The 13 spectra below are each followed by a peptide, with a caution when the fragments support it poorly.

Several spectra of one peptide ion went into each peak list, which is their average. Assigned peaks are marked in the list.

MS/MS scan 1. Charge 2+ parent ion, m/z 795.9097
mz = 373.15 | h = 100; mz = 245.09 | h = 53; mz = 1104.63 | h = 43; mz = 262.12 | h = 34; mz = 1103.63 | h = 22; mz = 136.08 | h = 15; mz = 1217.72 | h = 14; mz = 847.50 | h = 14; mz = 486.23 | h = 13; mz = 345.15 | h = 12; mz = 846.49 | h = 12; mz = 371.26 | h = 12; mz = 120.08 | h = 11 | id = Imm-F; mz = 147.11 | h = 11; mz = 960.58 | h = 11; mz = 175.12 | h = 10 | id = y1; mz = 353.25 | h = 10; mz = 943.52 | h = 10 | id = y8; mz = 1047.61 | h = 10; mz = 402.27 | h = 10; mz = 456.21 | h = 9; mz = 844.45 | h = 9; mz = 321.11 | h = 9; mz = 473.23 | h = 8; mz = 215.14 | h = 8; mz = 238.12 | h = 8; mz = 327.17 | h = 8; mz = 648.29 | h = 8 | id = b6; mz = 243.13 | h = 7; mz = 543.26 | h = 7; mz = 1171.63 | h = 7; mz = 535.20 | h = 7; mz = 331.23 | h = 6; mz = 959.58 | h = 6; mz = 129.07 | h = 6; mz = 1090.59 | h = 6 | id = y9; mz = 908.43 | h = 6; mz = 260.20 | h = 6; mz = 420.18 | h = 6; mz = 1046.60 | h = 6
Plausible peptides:
#1 NADSIFQLLGELN[+0.9840]R: 60%
#2 something unlisted: 40%

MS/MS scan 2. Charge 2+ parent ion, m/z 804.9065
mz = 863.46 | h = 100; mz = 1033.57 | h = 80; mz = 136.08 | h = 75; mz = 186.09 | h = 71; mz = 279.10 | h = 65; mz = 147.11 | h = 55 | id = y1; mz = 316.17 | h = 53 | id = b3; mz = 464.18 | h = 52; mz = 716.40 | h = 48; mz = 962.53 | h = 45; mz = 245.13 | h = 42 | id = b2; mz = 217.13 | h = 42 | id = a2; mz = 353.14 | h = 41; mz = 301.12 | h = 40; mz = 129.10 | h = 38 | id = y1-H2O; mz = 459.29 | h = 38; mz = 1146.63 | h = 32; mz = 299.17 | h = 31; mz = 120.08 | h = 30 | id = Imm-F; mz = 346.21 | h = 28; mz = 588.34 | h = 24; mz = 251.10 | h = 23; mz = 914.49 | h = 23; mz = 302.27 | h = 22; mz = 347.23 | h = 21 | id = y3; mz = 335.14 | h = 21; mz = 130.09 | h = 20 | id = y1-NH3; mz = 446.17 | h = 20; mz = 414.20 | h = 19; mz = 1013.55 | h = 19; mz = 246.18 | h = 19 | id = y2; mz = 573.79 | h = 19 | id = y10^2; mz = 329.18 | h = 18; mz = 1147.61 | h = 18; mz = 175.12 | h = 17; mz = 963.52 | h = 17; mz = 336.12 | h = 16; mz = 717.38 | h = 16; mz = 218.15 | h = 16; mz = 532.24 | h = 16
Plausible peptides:
#1 PFAFHEDFTGITVK: 90%
Chemical formula: C77H109N17O21 | Theoretical neutral mass: 1607.7984 Da | Cleavages seen: 6 of 13

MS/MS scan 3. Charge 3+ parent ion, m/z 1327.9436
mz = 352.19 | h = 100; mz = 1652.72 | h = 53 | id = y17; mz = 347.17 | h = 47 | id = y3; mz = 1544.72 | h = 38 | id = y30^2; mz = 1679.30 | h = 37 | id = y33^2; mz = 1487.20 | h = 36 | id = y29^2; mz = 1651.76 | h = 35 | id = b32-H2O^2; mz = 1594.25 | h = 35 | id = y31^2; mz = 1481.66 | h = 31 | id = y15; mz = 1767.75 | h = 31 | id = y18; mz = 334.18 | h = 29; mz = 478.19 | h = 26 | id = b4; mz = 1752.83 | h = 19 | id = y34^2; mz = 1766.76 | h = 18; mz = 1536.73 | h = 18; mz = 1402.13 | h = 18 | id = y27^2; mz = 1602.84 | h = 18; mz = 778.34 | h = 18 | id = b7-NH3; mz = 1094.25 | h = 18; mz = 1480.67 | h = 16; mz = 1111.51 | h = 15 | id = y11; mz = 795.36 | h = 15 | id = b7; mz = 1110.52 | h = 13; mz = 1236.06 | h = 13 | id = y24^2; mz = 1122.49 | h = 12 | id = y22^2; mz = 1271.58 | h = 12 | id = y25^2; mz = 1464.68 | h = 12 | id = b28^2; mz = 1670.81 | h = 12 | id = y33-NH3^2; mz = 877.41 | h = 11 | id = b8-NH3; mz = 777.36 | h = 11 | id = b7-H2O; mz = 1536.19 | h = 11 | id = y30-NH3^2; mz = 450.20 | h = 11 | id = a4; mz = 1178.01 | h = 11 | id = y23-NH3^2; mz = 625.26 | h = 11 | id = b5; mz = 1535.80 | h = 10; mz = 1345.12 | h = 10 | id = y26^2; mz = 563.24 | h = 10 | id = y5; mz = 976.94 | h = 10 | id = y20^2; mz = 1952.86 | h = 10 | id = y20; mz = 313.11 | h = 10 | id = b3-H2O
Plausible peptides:
#1 NTDFFGLVDGLNFAVQYQGKN[+0.9840]GNPSGEGFTSGVTN[+0.9840]N[+0.9840]GR: 85%
#2 something unlisted: 15%
Chemical formula: C173H253N47O62 | Theoretical neutral mass: 3980.8089 Da | Cleavages seen: 18 of 37

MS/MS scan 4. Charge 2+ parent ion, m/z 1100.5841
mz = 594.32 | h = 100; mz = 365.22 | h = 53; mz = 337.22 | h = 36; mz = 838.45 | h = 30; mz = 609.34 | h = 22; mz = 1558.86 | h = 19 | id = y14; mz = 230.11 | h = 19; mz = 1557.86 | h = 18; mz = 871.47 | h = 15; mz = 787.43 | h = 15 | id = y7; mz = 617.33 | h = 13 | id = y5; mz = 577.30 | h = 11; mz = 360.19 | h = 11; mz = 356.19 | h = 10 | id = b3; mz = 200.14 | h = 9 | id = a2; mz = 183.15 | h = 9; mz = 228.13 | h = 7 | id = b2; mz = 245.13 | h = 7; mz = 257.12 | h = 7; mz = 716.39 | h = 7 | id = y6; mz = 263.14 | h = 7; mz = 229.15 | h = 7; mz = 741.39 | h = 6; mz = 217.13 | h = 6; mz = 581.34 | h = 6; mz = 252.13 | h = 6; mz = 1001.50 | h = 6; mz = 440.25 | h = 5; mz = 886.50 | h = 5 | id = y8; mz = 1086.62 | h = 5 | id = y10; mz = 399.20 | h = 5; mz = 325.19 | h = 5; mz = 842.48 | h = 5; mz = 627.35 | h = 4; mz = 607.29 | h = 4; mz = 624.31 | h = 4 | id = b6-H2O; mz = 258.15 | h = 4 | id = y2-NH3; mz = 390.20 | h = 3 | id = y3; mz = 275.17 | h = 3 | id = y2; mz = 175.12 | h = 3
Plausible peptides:
#1 NLQQSAPIN[+0.9840]FSLVAVNLDQK: 99%
Chemical formula: C97H158N26O32 | Theoretical neutral mass: 2199.1535 Da | Cleavages seen: 10 of 19

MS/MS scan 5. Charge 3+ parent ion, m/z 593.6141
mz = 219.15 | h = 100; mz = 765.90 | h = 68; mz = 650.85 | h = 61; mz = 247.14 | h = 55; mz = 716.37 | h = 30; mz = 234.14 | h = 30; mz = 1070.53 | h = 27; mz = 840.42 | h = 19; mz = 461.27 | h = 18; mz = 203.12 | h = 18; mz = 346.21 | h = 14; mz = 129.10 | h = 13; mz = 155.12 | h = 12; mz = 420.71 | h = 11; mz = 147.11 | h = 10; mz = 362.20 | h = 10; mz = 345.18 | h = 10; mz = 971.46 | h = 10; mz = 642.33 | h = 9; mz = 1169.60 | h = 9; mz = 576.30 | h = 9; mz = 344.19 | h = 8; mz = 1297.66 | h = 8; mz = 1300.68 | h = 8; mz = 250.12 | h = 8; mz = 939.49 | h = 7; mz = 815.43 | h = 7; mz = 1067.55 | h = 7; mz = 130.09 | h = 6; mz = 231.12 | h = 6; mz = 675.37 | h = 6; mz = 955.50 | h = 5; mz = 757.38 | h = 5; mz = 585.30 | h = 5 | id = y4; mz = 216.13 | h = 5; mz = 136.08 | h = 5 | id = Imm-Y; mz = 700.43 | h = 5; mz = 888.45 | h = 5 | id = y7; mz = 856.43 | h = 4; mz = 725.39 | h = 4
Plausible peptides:
#1 N[+0.9840]YLQNQEGFVHIC[+57.0215]R: 35%
#2 NYLQN[+0.9840]QEGFVHIC[+57.0215]R: 20%
#3 ANSVDTVM[+15.9949]GPLTWDEK: 15%
#4 something unlisted: 30%

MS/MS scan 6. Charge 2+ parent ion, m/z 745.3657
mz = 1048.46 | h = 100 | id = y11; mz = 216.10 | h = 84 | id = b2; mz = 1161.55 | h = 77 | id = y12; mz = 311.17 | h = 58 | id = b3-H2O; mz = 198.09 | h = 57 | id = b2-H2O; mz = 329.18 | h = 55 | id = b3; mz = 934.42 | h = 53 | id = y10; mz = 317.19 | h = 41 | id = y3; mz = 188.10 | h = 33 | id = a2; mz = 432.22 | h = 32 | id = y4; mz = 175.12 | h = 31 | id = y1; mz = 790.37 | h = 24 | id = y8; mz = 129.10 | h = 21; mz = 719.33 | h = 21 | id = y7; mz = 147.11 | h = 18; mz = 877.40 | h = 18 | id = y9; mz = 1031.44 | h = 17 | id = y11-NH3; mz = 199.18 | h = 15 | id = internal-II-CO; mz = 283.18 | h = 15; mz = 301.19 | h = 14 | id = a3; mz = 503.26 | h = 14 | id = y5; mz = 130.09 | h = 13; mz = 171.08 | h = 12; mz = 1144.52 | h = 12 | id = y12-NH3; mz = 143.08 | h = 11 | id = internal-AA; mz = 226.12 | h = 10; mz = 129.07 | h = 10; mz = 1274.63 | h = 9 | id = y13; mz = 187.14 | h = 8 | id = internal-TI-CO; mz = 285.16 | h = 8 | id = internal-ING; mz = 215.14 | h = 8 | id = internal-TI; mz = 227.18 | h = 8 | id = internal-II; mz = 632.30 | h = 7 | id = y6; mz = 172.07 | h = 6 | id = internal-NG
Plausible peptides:
#1 NTIINGSASEADAAR: 99%
Chemical formula: C59H100N20O25 | Theoretical neutral mass: 1488.7168 Da | Cleavages seen: 12 of 14

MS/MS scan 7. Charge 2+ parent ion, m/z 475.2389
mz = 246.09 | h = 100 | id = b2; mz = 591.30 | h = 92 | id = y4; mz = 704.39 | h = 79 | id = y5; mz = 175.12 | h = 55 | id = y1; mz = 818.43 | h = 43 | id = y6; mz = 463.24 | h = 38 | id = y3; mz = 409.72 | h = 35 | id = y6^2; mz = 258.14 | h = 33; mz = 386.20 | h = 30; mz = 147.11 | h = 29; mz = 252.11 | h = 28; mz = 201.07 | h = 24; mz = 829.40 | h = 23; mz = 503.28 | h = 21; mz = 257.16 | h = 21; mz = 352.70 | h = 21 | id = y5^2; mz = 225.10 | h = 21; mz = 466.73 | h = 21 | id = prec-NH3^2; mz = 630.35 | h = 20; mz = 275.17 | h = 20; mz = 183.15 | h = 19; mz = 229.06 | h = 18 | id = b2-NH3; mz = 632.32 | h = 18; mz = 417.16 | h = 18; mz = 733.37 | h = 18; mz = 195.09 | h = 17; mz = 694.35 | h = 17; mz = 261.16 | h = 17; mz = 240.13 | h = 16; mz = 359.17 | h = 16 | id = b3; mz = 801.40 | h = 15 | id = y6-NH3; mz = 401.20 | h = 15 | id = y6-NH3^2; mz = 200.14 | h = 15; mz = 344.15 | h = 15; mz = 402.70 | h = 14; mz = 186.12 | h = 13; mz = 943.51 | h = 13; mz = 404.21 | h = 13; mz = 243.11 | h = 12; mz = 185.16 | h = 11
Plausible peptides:
#1 MNIQC[+57.0215]KR: 99%
Chemical formula: C37H68N14O11S2 | Theoretical neutral mass: 948.4633 Da | Cleavages seen: 5 of 6

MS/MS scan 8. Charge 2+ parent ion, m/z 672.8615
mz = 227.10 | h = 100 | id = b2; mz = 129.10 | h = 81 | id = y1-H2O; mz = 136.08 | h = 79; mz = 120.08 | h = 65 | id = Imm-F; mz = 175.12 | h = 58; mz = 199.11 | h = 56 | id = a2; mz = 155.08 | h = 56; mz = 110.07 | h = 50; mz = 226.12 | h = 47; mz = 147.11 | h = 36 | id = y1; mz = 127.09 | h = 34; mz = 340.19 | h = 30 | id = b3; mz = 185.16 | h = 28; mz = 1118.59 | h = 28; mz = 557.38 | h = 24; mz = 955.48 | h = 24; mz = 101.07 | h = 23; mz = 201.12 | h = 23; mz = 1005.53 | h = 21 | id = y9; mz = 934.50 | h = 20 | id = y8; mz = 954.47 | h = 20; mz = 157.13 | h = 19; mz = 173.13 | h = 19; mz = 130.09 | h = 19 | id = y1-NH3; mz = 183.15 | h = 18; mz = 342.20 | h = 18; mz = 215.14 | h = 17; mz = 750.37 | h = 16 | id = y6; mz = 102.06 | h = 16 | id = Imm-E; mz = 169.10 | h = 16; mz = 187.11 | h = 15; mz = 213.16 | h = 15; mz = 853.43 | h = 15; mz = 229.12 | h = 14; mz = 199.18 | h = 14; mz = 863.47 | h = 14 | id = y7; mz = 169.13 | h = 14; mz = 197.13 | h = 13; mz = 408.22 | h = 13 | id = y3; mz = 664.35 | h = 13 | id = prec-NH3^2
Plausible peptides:
#1 PELAALNVENFK: 99%
Chemical formula: C61H97N15O19 | Theoretical neutral mass: 1343.7085 Da | Cleavages seen: 7 of 11

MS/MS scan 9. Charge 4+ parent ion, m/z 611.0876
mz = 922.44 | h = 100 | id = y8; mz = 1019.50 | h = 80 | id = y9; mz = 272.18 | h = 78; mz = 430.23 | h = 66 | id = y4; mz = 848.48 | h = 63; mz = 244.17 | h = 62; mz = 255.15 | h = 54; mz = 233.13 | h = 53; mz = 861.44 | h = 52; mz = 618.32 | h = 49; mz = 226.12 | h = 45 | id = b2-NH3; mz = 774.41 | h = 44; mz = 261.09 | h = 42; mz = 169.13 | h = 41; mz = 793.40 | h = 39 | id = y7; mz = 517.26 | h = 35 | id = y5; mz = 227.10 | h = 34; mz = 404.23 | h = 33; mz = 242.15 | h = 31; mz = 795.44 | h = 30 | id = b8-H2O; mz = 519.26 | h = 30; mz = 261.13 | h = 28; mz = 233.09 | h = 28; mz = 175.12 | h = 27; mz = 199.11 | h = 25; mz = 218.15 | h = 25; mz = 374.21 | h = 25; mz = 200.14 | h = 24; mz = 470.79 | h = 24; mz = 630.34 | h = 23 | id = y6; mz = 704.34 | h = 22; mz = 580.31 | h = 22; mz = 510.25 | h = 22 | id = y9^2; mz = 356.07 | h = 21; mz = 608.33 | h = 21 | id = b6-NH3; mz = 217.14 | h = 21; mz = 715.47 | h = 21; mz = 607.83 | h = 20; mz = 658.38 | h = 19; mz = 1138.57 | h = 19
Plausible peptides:
#1 NKPATLSTGLVIQVPEYLSPGEK: 90%
Chemical formula: C110H181N27O35 | Theoretical neutral mass: 2440.3213 Da | Cleavages seen: 6 of 22

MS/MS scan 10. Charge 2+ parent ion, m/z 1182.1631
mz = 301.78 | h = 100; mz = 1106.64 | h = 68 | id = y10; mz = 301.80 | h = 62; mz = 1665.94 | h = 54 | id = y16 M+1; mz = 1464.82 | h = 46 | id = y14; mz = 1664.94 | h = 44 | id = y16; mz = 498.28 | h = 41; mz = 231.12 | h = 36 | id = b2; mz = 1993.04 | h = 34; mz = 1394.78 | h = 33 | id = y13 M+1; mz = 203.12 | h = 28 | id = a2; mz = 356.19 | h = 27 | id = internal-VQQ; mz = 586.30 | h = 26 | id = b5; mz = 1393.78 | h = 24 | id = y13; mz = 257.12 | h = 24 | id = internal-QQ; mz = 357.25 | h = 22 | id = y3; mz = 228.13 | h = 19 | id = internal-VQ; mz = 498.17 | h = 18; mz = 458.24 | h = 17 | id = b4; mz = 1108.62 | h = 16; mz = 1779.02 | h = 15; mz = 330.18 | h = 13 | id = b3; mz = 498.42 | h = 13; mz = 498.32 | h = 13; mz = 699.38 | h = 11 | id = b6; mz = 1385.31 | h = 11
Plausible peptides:
#1 MVVQQISIASTVPIGTLHMPLK: 90%
Chemical formula: C106H183N27O29S2 | Theoretical neutral mass: 2362.3116 Da | Cleavages seen: 9 of 21

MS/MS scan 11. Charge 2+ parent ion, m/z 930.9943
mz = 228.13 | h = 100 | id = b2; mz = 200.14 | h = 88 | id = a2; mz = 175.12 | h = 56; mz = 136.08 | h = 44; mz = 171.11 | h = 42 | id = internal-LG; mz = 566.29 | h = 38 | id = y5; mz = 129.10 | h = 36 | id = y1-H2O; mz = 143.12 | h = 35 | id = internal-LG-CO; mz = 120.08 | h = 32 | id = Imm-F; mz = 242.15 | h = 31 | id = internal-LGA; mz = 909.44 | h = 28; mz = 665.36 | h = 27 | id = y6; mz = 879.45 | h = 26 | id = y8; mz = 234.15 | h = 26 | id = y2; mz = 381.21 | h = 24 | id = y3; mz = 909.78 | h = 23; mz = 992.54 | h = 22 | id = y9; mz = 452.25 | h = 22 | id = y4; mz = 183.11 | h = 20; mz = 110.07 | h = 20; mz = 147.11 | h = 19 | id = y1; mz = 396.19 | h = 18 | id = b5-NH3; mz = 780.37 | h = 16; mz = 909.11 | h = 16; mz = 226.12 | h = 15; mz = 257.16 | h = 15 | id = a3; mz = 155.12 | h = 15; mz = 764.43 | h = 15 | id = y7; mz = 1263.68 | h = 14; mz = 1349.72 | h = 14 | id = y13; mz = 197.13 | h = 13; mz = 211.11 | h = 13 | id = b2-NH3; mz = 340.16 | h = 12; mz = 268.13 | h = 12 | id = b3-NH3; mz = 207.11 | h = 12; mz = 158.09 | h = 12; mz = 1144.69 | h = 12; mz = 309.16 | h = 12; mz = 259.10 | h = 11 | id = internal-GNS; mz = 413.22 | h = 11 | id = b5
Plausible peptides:
#1 NLGAGVGNSVLDVVNAFSK: 99%
Chemical formula: C81H133N23O27 | Theoretical neutral mass: 1859.9741 Da | Cleavages seen: 12 of 18

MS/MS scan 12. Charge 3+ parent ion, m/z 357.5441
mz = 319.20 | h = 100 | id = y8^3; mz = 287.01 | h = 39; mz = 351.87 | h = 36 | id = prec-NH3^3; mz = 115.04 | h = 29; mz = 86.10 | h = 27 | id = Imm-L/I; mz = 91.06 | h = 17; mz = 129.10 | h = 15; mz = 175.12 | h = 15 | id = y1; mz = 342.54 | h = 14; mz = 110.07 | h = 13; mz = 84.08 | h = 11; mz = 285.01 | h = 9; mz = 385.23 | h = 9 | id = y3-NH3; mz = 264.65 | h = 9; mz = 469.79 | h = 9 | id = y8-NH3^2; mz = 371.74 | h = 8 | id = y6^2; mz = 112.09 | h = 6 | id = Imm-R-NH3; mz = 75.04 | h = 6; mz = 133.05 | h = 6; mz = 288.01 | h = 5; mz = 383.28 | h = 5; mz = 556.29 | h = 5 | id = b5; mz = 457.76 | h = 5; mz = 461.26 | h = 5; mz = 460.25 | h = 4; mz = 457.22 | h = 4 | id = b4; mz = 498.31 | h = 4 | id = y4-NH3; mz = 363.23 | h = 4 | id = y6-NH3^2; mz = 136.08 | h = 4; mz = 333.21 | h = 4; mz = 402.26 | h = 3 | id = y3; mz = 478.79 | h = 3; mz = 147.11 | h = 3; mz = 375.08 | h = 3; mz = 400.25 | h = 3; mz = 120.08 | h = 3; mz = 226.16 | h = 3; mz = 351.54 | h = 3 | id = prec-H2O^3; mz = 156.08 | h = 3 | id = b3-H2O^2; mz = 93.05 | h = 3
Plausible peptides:
#1 N[+0.9840]GRQVLARR: 99%
Chemical formula: C43H79N19O13 | Theoretical neutral mass: 1069.6105 Da | Cleavages seen: 6 of 8

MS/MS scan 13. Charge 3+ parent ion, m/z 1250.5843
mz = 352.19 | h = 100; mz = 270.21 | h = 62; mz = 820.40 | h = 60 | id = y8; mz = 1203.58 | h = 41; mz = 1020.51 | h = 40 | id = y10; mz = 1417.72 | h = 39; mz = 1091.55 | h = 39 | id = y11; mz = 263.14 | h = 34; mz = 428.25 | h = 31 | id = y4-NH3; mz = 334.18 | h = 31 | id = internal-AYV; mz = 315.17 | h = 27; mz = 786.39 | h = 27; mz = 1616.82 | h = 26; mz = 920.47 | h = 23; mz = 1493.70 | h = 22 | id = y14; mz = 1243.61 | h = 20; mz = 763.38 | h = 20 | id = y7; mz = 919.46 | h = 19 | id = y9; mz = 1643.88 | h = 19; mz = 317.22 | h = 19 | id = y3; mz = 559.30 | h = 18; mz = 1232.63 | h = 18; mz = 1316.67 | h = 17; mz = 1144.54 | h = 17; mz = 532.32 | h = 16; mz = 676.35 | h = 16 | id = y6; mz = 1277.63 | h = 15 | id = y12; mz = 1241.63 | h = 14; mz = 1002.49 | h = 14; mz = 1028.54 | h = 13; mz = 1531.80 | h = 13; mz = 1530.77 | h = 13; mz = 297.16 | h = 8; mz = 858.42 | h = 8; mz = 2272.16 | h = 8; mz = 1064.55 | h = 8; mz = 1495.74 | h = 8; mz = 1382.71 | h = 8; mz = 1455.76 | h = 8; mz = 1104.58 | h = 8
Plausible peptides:
#1 N[+0.9840]TVLMPSYVN[+0.9840]IGAYVDEGTMVDTWATVGSC[+57.0215]AQIGK: 90%
Chemical formula: C163H253N39O56S3 | Theoretical neutral mass: 3748.7311 Da | Cleavages seen: 9 of 34

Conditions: The sample was prepared from Escherichia coli. Peptide fragmentation: HCD.